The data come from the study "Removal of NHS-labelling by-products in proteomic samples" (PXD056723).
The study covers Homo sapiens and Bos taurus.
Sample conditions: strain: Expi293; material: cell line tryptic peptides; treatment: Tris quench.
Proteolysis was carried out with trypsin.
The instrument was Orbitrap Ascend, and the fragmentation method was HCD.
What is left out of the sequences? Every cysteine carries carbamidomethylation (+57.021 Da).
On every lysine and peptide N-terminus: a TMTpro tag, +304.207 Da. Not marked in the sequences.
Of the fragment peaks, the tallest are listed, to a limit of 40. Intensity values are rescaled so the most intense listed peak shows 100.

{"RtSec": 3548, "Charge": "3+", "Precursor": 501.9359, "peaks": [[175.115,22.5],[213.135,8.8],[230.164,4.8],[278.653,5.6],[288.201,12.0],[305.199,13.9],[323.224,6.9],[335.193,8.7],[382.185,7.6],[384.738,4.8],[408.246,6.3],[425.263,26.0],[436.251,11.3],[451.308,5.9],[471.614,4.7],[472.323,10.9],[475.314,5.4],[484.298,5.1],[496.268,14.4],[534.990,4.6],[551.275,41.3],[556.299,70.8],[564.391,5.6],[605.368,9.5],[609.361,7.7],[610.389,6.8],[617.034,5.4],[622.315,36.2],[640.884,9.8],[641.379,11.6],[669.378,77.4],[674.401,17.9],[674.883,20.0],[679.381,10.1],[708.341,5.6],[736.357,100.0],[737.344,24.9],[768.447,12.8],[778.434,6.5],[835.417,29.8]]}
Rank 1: MDANVLMHLR [almost certain]
PTMs: only the fixed ones | Formula: C58[13C]7H111N17[15N]2O17S2 | Calculated monoisotopic mass: 1502.8022 Da | Precursor error: -10.9 ppm | Backbone bonds with an ion: 9 of 9 | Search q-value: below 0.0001 | Precursor neutral mass: 1502.786 Da | Order not fixed by the main ion series: none
Interpreted peaks: y1 at 175.115, y2 at 288.201, y3 at 425.263, y3²⁺ at 213.135, y4 at 556.299, y4²⁺ at 278.653, y5 at 669.378, y5²⁺ at 335.193, y6 at 768.447, b1 at 436.251, b2 at 551.275, b3 at 622.315, b4 at 736.357, b5 at 835.417, p-NH3³⁺ at 496.268, LMH internal at 382.185